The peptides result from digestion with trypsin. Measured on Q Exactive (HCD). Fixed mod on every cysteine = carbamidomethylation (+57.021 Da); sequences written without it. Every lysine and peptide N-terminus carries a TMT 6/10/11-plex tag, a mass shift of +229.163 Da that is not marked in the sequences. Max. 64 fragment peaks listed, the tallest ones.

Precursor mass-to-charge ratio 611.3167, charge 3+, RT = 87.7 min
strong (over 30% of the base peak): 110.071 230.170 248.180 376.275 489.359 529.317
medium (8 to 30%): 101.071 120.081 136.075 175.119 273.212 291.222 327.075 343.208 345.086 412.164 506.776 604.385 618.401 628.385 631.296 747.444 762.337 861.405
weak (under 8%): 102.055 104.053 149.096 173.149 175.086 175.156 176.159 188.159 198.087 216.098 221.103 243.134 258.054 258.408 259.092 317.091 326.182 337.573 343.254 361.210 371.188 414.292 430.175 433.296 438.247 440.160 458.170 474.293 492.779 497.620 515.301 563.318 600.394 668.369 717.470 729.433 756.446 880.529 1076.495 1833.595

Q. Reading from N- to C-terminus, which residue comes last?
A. R (arginine).

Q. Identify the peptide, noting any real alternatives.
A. LADVQSQVMCQPAR 99%

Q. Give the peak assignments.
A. 101.071 -> imm. Q, 104.053 -> imm. M, 175.119 -> y1, 230.170 -> cleaved tag, 326.182 -> y3-NH3, 343.208 -> y3, 343.254 -> b1, 414.292 -> b2, 529.317 -> b3, 600.394 -> a4, 628.385 -> b4, 631.296 -> y5, 756.446 -> b5, 762.337 -> y6, 861.405 -> y7, 1076.495 -> y9

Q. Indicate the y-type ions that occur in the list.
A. y1, y3, y5, y6, y7 and y9.

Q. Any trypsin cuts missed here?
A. It has none.

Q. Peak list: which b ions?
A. b1, b2, b3, b4 and b5.